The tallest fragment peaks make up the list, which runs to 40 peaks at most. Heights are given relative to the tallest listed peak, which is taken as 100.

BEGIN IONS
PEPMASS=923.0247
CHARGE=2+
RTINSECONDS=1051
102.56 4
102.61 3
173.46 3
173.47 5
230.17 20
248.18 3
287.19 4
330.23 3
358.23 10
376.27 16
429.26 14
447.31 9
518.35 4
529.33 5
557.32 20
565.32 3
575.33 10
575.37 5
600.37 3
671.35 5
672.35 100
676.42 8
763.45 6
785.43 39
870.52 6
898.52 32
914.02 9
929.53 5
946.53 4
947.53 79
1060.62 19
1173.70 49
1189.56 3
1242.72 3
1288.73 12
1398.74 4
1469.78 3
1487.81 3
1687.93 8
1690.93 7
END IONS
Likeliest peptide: [TMT6plex]-GAAQN[Deamidated]IIPSSTGAAK[TMT6plex]
Confidence: 99%
PTMs: a TMT 6/10/11-plex tag on the N-terminus, deamidation on N5 and a TMT 6/10/11-plex tag on K15
Mass error: -3.3 ppm
Cleavages seen: 13 of 14
Source protein: Glyceraldehyde-3-phosphate dehydrogenase (CTHT_0004880, G0RXZ8)
Position in protein: 200-214
Organism: Chaetomium thermophilum
Observed mass: 1844.035 Da
Labelled peaks:
230.17 → intact tag
287.19 → b1
330.23 → a2
358.23 → b2
376.27 → y1
429.26 → b3
447.31 → y2
518.35 → y3
529.33 → a4
557.32 → b4
575.37 → y4
672.35 → b5
676.42 → y5
763.45 → y6
785.43 → b6
870.52 → a7
898.52 → b7
914.02 → precursor-H2O++
929.53 → y8-H2O
947.53 → y8
1060.62 → y9
1173.70 → y10
1288.73 → y11
1398.74 → b13
1469.78 → b14
1487.81 → y13

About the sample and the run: The origin of the sample is Thermochaetoides thermophila. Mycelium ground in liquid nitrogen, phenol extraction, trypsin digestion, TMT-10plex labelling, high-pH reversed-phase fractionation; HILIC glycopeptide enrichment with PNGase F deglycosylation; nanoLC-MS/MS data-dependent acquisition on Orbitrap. Conditions of this sample: strain: CGMCC 3.17990; material: mycelium; medium: CCM medium; time: 3 days growth; temperature: 30, 50 and 55 °C mixed in one TMT set; fraction: 4. Proteolysis: trypsin. Spectra were acquired by HCD fragmentation; the instrument was Q Exactive Plus.